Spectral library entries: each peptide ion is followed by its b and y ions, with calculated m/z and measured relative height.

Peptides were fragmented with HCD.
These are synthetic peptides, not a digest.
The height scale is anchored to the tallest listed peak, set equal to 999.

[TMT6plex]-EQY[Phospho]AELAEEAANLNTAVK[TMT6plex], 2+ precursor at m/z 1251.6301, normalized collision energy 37
* m/z 359.2128 | ab 370 | id b1+
* m/z 376.2757 | ab 999 | id y1+
* m/z 475.3441 | ab 400 | id y2+
* m/z 487.2714 | ab 300 | id b2+
* m/z 546.3813 | ab 270 | id y3+
* m/z 647.4290 | ab 280 | id y4+
* m/z 730.3010 | ab 210 | id b3+
* m/z 761.4719 | ab 320 | id y5+
* m/z 801.3381 | ab 170 | id b4+
* m/z 874.5559 | ab 140 | id y6+
* m/z 930.3807 | ab 529 | id b5+
* m/z 988.5989 | ab 180 | id y7+
* m/z 1043.4648 | ab 370 | id b6+
* m/z 1059.6360 | ab 160 | id y8+
* m/z 1114.5020 | ab 240 | id b7+
* m/z 1130.6731 | ab 110 | id y9+
* m/z 1243.5446 | ab 220 | id b8+
* m/z 1259.7157 | ab 80 | id y10+
* m/z 1372.5872 | ab 180 | id b9+
* m/z 1388.7583 | ab 90 | id y11+
* m/z 1443.6243 | ab 120 | id b10+
* m/z 1459.7954 | ab 80 | id y12+
* m/z 1514.6614 | ab 50 | id b11+
* m/z 1572.8794 | ab 50 | id y13+
* m/z 1628.7042 | ab 60 | id b12+
* m/z 1701.9220 | ab 40 | id y14+

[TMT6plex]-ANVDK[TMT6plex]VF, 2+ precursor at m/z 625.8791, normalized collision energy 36
* m/z 301.2073 | ab 240 | id b1+
* m/z 415.2502 | ab 290 | id b2+
* m/z 493.8054 | ab 400 | id b5++
* m/z 514.3187 | ab 170 | id b3+
* m/z 543.3396 | ab 360 | id b6++
* m/z 622.4125 | ab 769 | id y3+
* m/z 629.3456 | ab 999 | id b4+
* m/z 737.4395 | ab 190 | id y4+
* m/z 836.5079 | ab 100 | id y5+
* m/z 950.5508 | ab 240 | id y6+

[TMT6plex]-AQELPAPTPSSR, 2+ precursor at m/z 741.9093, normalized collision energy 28
* m/z 175.1190 | ab 170 | id y1+
* m/z 301.2073 | ab 280 | id b1+
* m/z 429.2659 | ab 180 | id b2+
* m/z 446.2358 | ab 100 | id y4+
* m/z 558.3085 | ab 659 | id b3+
* m/z 644.3362 | ab 170 | id y6+
* m/z 671.3926 | ab 849 | id b4+
* m/z 715.3734 | ab 80 | id y7+
* m/z 812.4261 | ab 999 | id y8+
* m/z 839.4824 | ab 350 | id b6+
* m/z 925.5101 | ab 390 | id y9+
* m/z 1037.5829 | ab 220 | id b8+
* m/z 1054.5527 | ab 110 | id y10+
* m/z 1182.6113 | ab 220 | id y11+

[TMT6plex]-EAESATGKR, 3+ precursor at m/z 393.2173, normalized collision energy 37
* m/z 175.1190 | ab 849 | id y1+
* m/z 180.6213 | ab 50 | id y3++
* m/z 231.1452 | ab 60 | id y4++
* m/z 303.2139 | ab 70 | id y2+
* m/z 359.2128 | ab 619 | id b1+
* m/z 360.2354 | ab 500 | id y3+
* m/z 430.2499 | ab 999 | id b2+
* m/z 461.2831 | ab 779 | id y4+
* m/z 532.3202 | ab 300 | id y5+
* m/z 559.2925 | ab 889 | id b3+
* m/z 619.3522 | ab 290 | id y6+
* m/z 646.3245 | ab 589 | id b4+
* m/z 717.3616 | ab 70 | id b5+
* m/z 748.3948 | ab 70 | id y7+
* m/z 819.4319 | ab 120 | id y8+

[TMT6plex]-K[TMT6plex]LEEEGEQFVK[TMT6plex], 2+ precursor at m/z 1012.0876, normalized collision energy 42
* m/z 376.2757 | ab 999 | id y1+
* m/z 475.3441 | ab 310 | id y2+
* m/z 544.3236 | ab 50 | id b5++
* m/z 572.8344 | ab 90 | id b6++
* m/z 587.4281 | ab 809 | id b1+
* m/z 622.4125 | ab 190 | id y3+
* m/z 637.3557 | ab 140 | id b7++
* m/z 700.5121 | ab 200 | id b2+
* m/z 701.3849 | ab 140 | id b8++
* m/z 750.4711 | ab 100 | id y4+
* m/z 774.9191 | ab 10 | id b9++
* m/z 829.5547 | ab 260 | id b3+
* m/z 879.5137 | ab 30 | id y5+
* m/z 936.5352 | ab 80 | id y6+
* m/z 958.5974 | ab 180 | id b4+
* m/z 1065.5778 | ab 30 | id y7+
* m/z 1087.6399 | ab 140 | id b5+
* m/z 1144.6614 | ab 80 | id b6+
* m/z 1194.6204 | ab 20 | id y8+
* m/z 1273.7040 | ab 150 | id b7+
* m/z 1323.6630 | ab 20 | id y9+
* m/z 1401.7626 | ab 110 | id b8+
* m/z 1436.7471 | ab 40 | id y10+
* m/z 1548.8311 | ab 40 | id b9+

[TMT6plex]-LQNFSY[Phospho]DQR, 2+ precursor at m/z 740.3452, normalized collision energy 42
* m/z 175.1190 | ab 290 | id y1+
* m/z 303.1775 | ab 999 | id y2+
* m/z 343.2543 | ab 240 | id b1+
* m/z 418.2045 | ab 20 | id y3+
* m/z 471.3128 | ab 170 | id b2+
* m/z 585.3558 | ab 200 | id b3+
* m/z 732.4242 | ab 70 | id b4+
* m/z 748.2662 | ab 30 | id y5+
* m/z 819.4562 | ab 80 | id b5+
* m/z 895.3346 | ab 20 | id y6+
* m/z 1009.3775 | ab 10 | id y7+
* m/z 1177.5128 | ab 40 | id b7+
* m/z 1305.5714 | ab 20 | id b8+

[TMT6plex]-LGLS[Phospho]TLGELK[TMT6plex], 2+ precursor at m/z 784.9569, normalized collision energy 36
* m/z 343.2543 | ab 839 | id b1+
* m/z 376.2757 | ab 999 | id y1+
* m/z 400.2757 | ab 859 | id b2+
* m/z 489.3598 | ab 719 | id y2+
* m/z 513.3598 | ab 490 | id b3+
* m/z 618.4024 | ab 190 | id y3+
* m/z 675.4238 | ab 689 | id y4+
* m/z 788.5079 | ab 280 | id y5+
* m/z 889.5556 | ab 260 | id y6+

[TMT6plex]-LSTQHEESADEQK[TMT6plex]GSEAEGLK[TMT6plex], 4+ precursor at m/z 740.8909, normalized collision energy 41
* m/z 343.2543 | ab 160 | id b1+
* m/z 376.2757 | ab 480 | id y1+
* m/z 398.7294 | ab 420 | id b5++
* m/z 430.2863 | ab 150 | id b2+
* m/z 463.2507 | ab 370 | id b6++
* m/z 489.3598 | ab 80 | id y2+
* m/z 527.7720 | ab 230 | id b7++
* m/z 531.3340 | ab 340 | id b3+
* m/z 546.3813 | ab 270 | id y3+
* m/z 571.2880 | ab 90 | id b8++
* m/z 659.3926 | ab 999 | id b4+
* m/z 664.3200 | ab 90 | id b10++
* m/z 675.4238 | ab 110 | id y4+
* m/z 688.9111 | ab 100 | id y9++
* m/z 746.4610 | ab 130 | id y5+
* m/z 752.9404 | ab 50 | id y10++
* m/z 796.4515 | ab 50 | id b5+
* m/z 817.4617 | ab 120 | id y11++
* m/z 874.9752 | ab 70 | id y12++
* m/z 910.4937 | ab 50 | id y13++
* m/z 954.0098 | ab 80 | id y14++
* m/z 1018.5311 | ab 90 | id y15++
* m/z 1019.5571 | ab 160 | id y8+

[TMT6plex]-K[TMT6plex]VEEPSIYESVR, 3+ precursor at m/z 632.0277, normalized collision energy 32
* m/z 175.1190 | ab 400 | id y1+
* m/z 274.1874 | ab 30 | id y2+
* m/z 294.2177 | ab 150 | id b1++
* m/z 343.7519 | ab 150 | id b2++
* m/z 361.2194 | ab 280 | id y3+
* m/z 408.2732 | ab 539 | id b3++
* m/z 472.7945 | ab 999 | id b4++
* m/z 475.7507 | ab 130 | id y8++
* m/z 490.2620 | ab 50 | id y4+
* m/z 521.3209 | ab 100 | id b5++
* m/z 564.8369 | ab 370 | id b6++
* m/z 587.4281 | ab 30 | id b1+
* m/z 621.3789 | ab 559 | id b7++
* m/z 653.3253 | ab 170 | id y5+
* m/z 654.3275 | ab 40 | id y11++
* m/z 702.9106 | ab 310 | id b8++
* m/z 766.4094 | ab 80 | id y6+
* m/z 767.4319 | ab 559 | id b9++
* m/z 810.9479 | ab 260 | id b10++
* m/z 815.5391 | ab 50 | id b3+
* m/z 853.4414 | ab 120 | id y7+
* m/z 944.5817 | ab 120 | id b4+
* m/z 950.4942 | ab 669 | id y8+
* m/z 1079.5367 | ab 180 | id y9+
* m/z 1128.6665 | ab 20 | id b6+
* m/z 1208.5793 | ab 100 | id y10+
* m/z 1241.7506 | ab 30 | id b7+
* m/z 1307.6478 | ab 100 | id y11+

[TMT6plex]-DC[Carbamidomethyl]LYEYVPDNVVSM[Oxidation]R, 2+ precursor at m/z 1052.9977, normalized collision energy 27
* m/z 175.1190 | ab 250 | id y1+
* m/z 322.1544 | ab 30 | id y2+
* m/z 345.1971 | ab 749 | id b1+
* m/z 409.1864 | ab 150 | id y3+
* m/z 505.2278 | ab 270 | id b2+
* m/z 508.2548 | ab 100 | id y4+
* m/z 607.3232 | ab 20 | id y5+
* m/z 618.3119 | ab 480 | id b3+
* m/z 721.3661 | ab 819 | id y6+
* m/z 781.3752 | ab 430 | id b4+
* m/z 836.3931 | ab 20 | id y7+
* m/z 910.4178 | ab 639 | id b5+
* m/z 933.4459 | ab 859 | id y8+
* m/z 1032.5143 | ab 240 | id y9+
* m/z 1073.4811 | ab 539 | id b6+
* m/z 1172.5496 | ab 999 | id b7+
* m/z 1195.5776 | ab 180 | id y10+
* m/z 1324.6201 | ab 70 | id y11+
* m/z 1384.6293 | ab 320 | id b9+
* m/z 1487.6835 | ab 70 | id y12+
* m/z 1498.6721 | ab 20 | id b10+
* m/z 1597.7406 | ab 30 | id b11+
* m/z 1600.7676 | ab 20 | id y13+
* m/z 1696.8090 | ab 60 | id b12+
* m/z 1760.7982 | ab 30 | id y14+

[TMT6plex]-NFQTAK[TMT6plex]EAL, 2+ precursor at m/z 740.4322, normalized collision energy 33
* m/z 344.2131 | ab 589 | id b1+
* m/z 345.2234 | ab 80 | id y4++
* m/z 491.2816 | ab 270 | id b2+
* m/z 574.8450 | ab 380 | id b6++
* m/z 619.3401 | ab 310 | id b3+
* m/z 639.3663 | ab 999 | id b7++
* m/z 674.8849 | ab 749 | id b8++
* m/z 689.4395 | ab 190 | id y4+
* m/z 720.3878 | ab 210 | id b4+
* m/z 760.4766 | ab 220 | id y5+
* m/z 791.4249 | ab 150 | id b5+
* m/z 861.5243 | ab 240 | id y6+
* m/z 989.5829 | ab 210 | id y7+
* m/z 1136.6512 | ab 190 | id y8+

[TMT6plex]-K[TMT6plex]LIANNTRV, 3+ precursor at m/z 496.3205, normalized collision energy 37
* m/z 294.2177 | ab 666 | id b1++
* m/z 350.7597 | ab 999 | id b2++
* m/z 407.3018 | ab 999 | id b3++
* m/z 442.8203 | ab 555 | id b4++
* m/z 499.8418 | ab 999 | id b5++
* m/z 556.8632 | ab 888 | id b6++
* m/z 603.3209 | ab 111 | id y5+
* m/z 607.3871 | ab 555 | id b7++
* m/z 674.3580 | ab 666 | id y6+
* m/z 787.4421 | ab 222 | id y7+
* m/z 900.5261 | ab 222 | id y8+

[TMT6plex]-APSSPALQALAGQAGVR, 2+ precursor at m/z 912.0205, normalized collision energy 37
* m/z 175.1190 | ab 410 | id y1+
* m/z 274.1874 | ab 20 | id y2+
* m/z 301.2073 | ab 999 | id b1+
* m/z 331.2088 | ab 100 | id y3+
* m/z 398.2601 | ab 80 | id b2+
* m/z 402.2459 | ab 120 | id y4+
* m/z 485.2921 | ab 170 | id b3+
* m/z 530.3045 | ab 50 | id y5+
* m/z 542.3171 | ab 30 | id y11++
* m/z 572.3242 | ab 280 | id b4+
* m/z 587.3260 | ab 160 | id y6+
* m/z 658.3631 | ab 200 | id y7+
* m/z 669.3769 | ab 20 | id b5+
* m/z 740.4140 | ab 390 | id b6+
* m/z 771.4471 | ab 160 | id y8+
* m/z 842.4843 | ab 240 | id y9+
* m/z 853.4981 | ab 170 | id b7+
* m/z 970.5428 | ab 200 | id y10+
* m/z 981.5566 | ab 130 | id b8+
* m/z 1052.5938 | ab 90 | id b9+
* m/z 1083.6270 | ab 140 | id y11+
* m/z 1154.6641 | ab 90 | id y12+
* m/z 1165.6779 | ab 30 | id b10+
* m/z 1236.7150 | ab 10 | id b11+
* m/z 1251.7168 | ab 330 | id y13+
* m/z 1338.7488 | ab 90 | id y14+
* m/z 1425.7809 | ab 90 | id y15+
* m/z 1492.8322 | ab 30 | id b14+
* m/z 1522.8336 | ab 430 | id y16+
* m/z 1648.9220 | ab 40 | id b16+